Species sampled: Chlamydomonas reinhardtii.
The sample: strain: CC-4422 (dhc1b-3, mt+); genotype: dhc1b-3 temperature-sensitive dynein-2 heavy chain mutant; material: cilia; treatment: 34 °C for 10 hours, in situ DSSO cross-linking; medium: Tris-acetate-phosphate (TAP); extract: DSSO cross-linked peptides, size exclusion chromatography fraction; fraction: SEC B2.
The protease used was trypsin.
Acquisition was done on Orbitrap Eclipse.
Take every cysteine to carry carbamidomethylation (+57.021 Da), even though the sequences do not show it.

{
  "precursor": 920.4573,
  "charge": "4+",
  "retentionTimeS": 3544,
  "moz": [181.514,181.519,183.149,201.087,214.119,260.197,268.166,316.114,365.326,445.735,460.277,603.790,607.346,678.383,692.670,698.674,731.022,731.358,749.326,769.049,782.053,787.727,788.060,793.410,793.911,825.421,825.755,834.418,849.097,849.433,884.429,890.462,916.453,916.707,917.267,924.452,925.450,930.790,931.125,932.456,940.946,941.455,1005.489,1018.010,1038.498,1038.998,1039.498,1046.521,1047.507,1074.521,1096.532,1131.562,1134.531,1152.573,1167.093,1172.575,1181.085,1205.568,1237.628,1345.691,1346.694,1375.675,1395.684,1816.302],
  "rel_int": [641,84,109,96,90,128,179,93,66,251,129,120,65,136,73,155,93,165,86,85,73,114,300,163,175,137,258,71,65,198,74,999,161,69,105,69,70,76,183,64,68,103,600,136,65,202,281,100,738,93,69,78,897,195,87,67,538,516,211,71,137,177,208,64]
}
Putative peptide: VNGGPAGEGLDKLHPGGQFFDPLGLAEDPDAFAELK, probability 0.90
Modifications: none
Chemical formula: C166H248N42O53
Organism: Chlamydomonas reinhardtii
Order not fixed by the main ion series: V1-N2, G3-H14, P15-F19, F20-D21, A33-E34, L35-K36
Peak annotations:
* 201.09 = internal-AE
* 214.12 = b2
* 260.20 = y2
* 268.17 = internal-PLG
* 316.11 = internal-AED
* 445.74 = y8++
* 460.28 = y4
* 607.35 = y5
* 678.38 = y6
* 698.67 = b21+++
* 731.02 = b22+++
* 731.36 = b22+++ iso1
* 787.73 = b24+++
* 788.06 = b24+++ iso1
* 793.41 = y7
* 825.42 = b25+++
* 825.76 = b25+++ iso1
* 834.42 = b10-H2O
* 849.10 = b26+++
* 890.46 = y8
* 916.45 = b19++
* 924.45 = y17++
* 1005.49 = y9
* 1038.50 = b21-H2O++
* 1039.00 = b21-NH3++
* 1039.50 = b21-NH3++ iso1
* 1047.51 = b21++
* 1134.53 = y10
* 1152.57 = b23++
* 1172.58 = b24-NH3++
* 1181.09 = b24++
* 1205.57 = y11
* 1237.63 = b25++
* 1345.69 = b14
* 1375.68 = y13